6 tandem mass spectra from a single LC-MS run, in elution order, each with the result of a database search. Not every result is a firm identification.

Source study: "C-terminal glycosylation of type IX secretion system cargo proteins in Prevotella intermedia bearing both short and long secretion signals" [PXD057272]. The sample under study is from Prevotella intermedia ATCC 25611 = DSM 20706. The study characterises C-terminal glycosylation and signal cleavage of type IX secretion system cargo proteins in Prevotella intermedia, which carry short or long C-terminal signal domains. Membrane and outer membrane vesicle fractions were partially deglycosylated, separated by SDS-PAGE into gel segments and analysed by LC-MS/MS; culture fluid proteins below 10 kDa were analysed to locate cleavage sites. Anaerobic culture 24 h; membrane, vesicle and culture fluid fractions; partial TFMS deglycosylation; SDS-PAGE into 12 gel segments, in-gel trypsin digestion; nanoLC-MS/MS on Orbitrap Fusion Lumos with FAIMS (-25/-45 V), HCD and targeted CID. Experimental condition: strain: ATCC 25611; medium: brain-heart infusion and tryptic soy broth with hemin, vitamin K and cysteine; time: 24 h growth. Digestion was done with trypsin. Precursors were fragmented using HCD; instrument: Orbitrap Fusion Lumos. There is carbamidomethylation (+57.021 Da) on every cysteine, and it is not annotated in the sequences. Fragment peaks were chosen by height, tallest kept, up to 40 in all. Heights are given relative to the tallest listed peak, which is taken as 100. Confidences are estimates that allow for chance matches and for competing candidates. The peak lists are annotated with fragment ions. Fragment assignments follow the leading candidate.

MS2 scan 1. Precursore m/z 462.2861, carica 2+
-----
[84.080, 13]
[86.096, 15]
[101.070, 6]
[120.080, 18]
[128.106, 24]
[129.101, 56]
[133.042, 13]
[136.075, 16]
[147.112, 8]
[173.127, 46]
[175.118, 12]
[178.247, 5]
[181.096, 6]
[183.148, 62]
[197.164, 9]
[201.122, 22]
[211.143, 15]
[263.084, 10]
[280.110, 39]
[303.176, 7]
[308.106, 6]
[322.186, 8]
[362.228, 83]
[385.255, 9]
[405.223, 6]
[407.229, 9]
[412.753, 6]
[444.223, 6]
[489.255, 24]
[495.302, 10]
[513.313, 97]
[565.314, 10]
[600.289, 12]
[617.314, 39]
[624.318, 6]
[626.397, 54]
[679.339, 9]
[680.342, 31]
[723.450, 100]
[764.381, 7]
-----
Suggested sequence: unassigned

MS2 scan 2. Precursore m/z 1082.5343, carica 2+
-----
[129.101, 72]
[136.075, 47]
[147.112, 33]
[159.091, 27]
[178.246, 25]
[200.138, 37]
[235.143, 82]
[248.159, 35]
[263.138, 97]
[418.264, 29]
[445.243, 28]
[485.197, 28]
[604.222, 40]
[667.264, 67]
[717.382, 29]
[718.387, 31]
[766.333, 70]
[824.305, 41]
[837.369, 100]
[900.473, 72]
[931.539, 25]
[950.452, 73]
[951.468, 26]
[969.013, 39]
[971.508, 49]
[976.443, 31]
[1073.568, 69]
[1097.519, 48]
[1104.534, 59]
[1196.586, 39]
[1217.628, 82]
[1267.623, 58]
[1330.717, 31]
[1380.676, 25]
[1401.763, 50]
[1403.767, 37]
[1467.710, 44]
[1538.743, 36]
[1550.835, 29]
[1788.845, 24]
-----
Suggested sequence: not identified

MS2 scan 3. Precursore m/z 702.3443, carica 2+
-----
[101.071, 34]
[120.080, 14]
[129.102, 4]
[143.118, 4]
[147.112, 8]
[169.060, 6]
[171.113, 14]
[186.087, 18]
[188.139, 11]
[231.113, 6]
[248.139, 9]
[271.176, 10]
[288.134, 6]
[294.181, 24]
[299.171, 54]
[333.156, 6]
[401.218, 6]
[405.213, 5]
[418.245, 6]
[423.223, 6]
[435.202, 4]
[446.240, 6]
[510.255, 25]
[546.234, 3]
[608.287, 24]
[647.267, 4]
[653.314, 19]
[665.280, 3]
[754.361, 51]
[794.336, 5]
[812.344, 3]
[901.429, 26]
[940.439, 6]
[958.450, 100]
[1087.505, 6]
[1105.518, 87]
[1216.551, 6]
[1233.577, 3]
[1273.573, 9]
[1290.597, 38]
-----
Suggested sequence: no peptide assigned

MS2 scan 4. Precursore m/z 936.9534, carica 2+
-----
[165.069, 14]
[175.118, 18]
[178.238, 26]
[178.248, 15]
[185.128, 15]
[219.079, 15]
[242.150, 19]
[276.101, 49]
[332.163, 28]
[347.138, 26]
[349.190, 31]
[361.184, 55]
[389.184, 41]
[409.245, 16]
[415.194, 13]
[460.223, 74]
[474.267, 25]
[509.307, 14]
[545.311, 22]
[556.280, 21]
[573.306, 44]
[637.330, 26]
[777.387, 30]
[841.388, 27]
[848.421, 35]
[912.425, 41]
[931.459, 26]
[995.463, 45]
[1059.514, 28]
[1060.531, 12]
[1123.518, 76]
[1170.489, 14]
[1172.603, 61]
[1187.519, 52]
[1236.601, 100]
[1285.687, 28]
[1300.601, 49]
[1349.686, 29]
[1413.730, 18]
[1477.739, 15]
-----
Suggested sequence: no confident match

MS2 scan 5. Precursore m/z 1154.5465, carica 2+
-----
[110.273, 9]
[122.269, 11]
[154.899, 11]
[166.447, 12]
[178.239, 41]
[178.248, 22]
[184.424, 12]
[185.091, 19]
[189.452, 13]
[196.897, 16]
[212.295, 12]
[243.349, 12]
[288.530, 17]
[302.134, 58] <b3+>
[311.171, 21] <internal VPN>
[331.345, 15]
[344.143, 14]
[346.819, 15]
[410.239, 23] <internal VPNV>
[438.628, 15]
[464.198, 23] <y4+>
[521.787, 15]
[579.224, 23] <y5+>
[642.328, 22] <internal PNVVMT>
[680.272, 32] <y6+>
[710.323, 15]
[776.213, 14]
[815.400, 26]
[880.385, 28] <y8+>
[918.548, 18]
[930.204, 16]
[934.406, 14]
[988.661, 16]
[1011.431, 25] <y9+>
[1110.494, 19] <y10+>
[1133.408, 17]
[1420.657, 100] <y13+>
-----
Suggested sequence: SDVLGTTDVPNVVMTVTDDDSK (90%)
Monoisotopic mass: 2307.0788 Da
Precursor error: -0.1 ppm

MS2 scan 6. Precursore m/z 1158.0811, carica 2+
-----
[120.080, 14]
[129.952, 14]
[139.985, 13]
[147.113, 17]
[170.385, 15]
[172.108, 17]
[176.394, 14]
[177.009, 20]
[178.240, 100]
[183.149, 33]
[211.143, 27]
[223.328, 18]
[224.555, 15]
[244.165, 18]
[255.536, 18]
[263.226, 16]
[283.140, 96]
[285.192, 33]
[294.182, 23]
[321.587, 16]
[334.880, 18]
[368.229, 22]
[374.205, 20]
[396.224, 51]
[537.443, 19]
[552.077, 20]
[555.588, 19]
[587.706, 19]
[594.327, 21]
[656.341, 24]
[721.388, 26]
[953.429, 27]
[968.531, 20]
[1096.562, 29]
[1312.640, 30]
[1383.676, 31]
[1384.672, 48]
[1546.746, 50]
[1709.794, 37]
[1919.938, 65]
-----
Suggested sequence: unidentified